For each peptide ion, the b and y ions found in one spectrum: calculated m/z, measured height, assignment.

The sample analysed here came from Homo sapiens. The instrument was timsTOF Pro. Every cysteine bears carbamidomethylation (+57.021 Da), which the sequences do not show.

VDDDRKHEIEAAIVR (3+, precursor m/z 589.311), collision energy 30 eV
274.187, 28% y2
330.130, 37% b3
387.271, 45% y3
433.709, 27% b7²⁺
445.157, 11% b4
458.309, 33% y4
498.231, 56% b8²⁺
519.291, 60% y9²⁺
529.346, 94% y5
554.773, 42% b9²⁺
583.338, 33% y10²⁺
601.258, 19% b5
619.294, 70% b10²⁺
654.813, 20% b11²⁺
658.388, 100% y6
661.389, 44% y11²⁺
690.331, 31% b12²⁺
718.902, 75% y12²⁺
729.353, 36% b6
746.873, 25% b13²⁺
771.472, 78% y7
776.416, 28% y13²⁺
833.929, 88% y14²⁺
866.411, 5% b7
900.515, 83% y8
995.454, 16% b8
1037.574, 5% y9
1108.538, 11% b9
1165.669, 5% y10

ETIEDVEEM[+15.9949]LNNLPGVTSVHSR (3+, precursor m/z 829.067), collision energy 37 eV
231.098, 14% b2
262.151, 61% y2
293.159, 32% y5²⁺
343.683, 32% y6²⁺
344.182, 26% b3
399.210, 52% y3
421.728, 29% y8²⁺
470.254, 100% y9²⁺
473.224, 29% b4
498.278, 21% y4
526.796, 26% y10²⁺
583.817, 42% y11²⁺
585.310, 51% y5
588.251, 44% b5
640.839, 33% y12²⁺
686.358, 35% y6
687.320, 40% b6
697.381, 32% y13²⁺
770.899, 35% y14²⁺
785.426, 34% y7
816.362, 35% b7
835.420, 24% y15²⁺
842.448, 40% y8
899.941, 34% y16²⁺
939.501, 96% y9
945.405, 17% b8
949.475, 34% y17²⁺
1006.989, 30% y18²⁺
1052.585, 30% y10
1071.510, 39% y19²⁺
1092.440, 19% b9
1128.052, 29% y20²⁺
1166.628, 5% y11
1205.524, 35% b10
1280.671, 30% y12
1319.567, 24% b11

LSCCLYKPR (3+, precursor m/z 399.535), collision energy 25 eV
272.172, 35% y2
361.154, 39% b3
400.267, 40% y3
498.741, 44% y7²⁺
521.185, 23% b4
542.257, 59% y8²⁺
563.330, 100% y4
676.414, 86% y5
836.445, 77% y6
996.475, 24% y7

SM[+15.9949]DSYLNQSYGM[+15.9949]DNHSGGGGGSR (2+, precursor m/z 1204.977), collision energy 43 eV
350.102, 15% b3
437.134, 14% b4
547.258, 15% y7
600.197, 19% b5
634.290, 11% y8
885.392, 21% y10
955.383, 11% b8
1000.419, 12% y11
1204.476, 19% y13
1205.478, 100% b10

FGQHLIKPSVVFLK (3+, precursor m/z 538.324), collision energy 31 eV
260.197, 48% y2
333.156, 67% b3
395.247, 56% y7²⁺
407.265, 45% y3
470.215, 94% b4
506.334, 59% y4
572.379, 41% y10²⁺
583.299, 91% b5
605.402, 50% y5
640.908, 53% y11²⁺
692.434, 63% y6
696.383, 100% b6
733.448, 87% y13²⁺
789.487, 91% y7
824.478, 43% b7
917.582, 51% y8
1008.562, 28% b9
1030.666, 10% y9
1206.699, 39% b11

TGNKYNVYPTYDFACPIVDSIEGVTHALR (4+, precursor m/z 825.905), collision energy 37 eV
359.240, 52% y3
389.198, 93% b7²⁺
401.214, 42% b4
441.743, 46% y8²⁺
496.299, 30% y4
519.256, 29% b9²⁺
541.801, 44% y10²⁺
564.278, 28% b5
569.780, 41% b10²⁺
597.347, 78% y5
599.315, 54% y11²⁺
648.849, 52% y12²⁺
678.321, 26% b6
696.415, 46% y6
705.391, 44% y13²⁺
753.437, 50% y7
753.917, 100% y14²⁺
777.389, 53% b7
817.878, 17% b14²⁺
833.933, 59% y15²⁺
869.451, 30% y16²⁺
882.479, 57% y8
940.452, 41% b8
942.985, 44% y17²⁺
995.563, 51% y9
1000.499, 72% y18²⁺
1037.505, 32% b9
1082.031, 57% y19²⁺
1082.595, 32% y10
1132.554, 33% y20²⁺
1138.553, 25% b10
1181.081, 57% y21²⁺
1197.622, 17% y11
1296.691, 16% y12
1506.828, 32% y14
1563.711, 7% b13

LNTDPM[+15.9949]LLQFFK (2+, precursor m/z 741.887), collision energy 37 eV
228.134, 73% b2
294.181, 46% y2
329.182, 33% b3
441.250, 43% y3
444.209, 71% b4
541.262, 29% b5
569.308, 100% y4
682.392, 75% y5
688.297, 21% b6
795.476, 22% y6
801.381, 15% b7
914.465, 30% b8
942.512, 32% y7
1039.564, 85% y8
1042.524, 25% b9
1154.591, 28% y9
1255.639, 42% y10
1369.682, 12% y11

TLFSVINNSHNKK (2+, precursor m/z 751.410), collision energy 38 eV
389.251, 90% y3
449.239, 61% b4
526.310, 29% y4
613.342, 49% y5
727.385, 69% y6
841.427, 53% y7
954.512, 100% y8

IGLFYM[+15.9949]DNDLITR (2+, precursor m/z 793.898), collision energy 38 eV
276.167, 78% y2
284.197, 75% b3
389.251, 69% y3
431.265, 74% b4
502.335, 99% y4
594.329, 88% b5
617.362, 68% y5
731.405, 100% y6
741.364, 22% b6
846.432, 77% y7
856.391, 54% b7
993.467, 58% y8
1085.461, 11% b9
1156.530, 91% y9
1303.599, 37% y10

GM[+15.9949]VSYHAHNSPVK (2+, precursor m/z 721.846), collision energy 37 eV
752.405, 100% y7
889.464, 13% y8
899.383, 42% b8
1139.559, 47% y10
1296.579, 56% b12